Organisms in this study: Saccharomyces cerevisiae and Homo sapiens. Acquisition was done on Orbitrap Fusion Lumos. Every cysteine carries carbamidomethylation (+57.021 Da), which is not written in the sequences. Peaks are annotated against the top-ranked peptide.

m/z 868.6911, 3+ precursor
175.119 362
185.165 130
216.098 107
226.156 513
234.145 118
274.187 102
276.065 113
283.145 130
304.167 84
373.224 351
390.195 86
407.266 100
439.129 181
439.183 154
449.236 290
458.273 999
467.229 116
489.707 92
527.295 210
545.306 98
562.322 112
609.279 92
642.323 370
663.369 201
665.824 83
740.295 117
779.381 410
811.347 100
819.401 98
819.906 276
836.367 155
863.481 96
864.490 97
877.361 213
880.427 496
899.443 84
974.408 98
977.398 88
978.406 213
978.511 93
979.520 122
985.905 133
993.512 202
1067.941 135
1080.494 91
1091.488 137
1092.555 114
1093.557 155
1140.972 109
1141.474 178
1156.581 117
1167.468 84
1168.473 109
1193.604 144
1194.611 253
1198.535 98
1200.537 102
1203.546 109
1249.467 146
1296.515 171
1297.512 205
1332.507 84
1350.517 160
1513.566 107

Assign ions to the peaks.
458.273 [y4] | 226.156 [b2] | 880.427 [y8-98] | 779.381 [y7-98] | 642.323 [y6-98] | 175.119 [y1] | 373.224 [b3] | 978.406 [y8] | 877.361 [y7] | 527.295 [y5-98] | 993.512 [y9-98] | 439.129 [int. YCD] | 1141.474 [y18-98^2 iso1] | 1350.517 [b10] | 439.183 [y7^2] | 1249.467 [b9] | 1091.488 [y9] | 985.905 [y16-98^2] | 1156.581 [y10-98] | 740.295 [y6] | 467.229 [int. LTHD] | 276.065 [int. CD] | 1140.972 [y18-98^2] | 1513.566 [b11] | 274.187 [y2] | 811.347 [b6] | 974.408 [b7] | 489.707 [y8^2] | 390.195 [y7-98^2] | 1332.507 [b10-18]

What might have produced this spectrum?
PKFYCDYCDTYLTHDS[Phospho]PSVR
Match confidence: firm

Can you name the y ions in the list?
y1, y2, y4, y6, y7, y8 and y9.

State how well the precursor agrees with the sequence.
With a calculated m/z of 868.6906, the error comes to +0.6 ppm.

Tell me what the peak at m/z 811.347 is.
The ion at m/z 811.347 is b6, corresponding to the first 6 residues (PKFYCD), charge 1+.

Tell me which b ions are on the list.
b2, b3, b6, b7, b9, b10 and b11.